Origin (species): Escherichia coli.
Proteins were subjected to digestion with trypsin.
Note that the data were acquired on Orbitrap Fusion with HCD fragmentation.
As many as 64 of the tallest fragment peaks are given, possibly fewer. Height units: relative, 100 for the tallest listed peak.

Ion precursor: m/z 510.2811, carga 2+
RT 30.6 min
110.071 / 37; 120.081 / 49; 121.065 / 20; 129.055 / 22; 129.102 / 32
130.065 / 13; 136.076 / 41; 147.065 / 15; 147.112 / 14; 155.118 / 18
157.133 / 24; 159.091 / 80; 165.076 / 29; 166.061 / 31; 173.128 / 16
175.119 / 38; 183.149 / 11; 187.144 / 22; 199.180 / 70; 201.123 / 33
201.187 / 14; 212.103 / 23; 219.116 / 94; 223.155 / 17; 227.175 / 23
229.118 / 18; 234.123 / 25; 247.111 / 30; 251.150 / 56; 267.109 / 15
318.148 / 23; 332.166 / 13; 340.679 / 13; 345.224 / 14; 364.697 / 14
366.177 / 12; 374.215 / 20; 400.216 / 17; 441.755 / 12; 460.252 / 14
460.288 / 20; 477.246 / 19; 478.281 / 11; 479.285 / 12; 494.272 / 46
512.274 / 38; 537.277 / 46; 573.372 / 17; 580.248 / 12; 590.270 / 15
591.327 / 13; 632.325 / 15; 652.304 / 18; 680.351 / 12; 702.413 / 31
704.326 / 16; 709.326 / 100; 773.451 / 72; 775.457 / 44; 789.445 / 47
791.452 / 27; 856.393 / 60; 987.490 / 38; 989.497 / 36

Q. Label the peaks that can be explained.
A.
- y1, 175.119
- y4, 460.288
- y5, 573.372
- y6, 702.413
- y7, 773.451
- b2, 247.111
- b3, 318.148
- a2, 219.116
- prec-64^2+, 478.281

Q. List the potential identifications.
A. {"M[+15.9949]VAELTALR": "99%"}

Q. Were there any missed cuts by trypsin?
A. No missed sites.

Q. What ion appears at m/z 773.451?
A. That peak, m/z 773.451, is y7: the last 7 residues (AELTALR), charge 1+.

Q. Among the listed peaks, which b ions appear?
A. b2 and b3.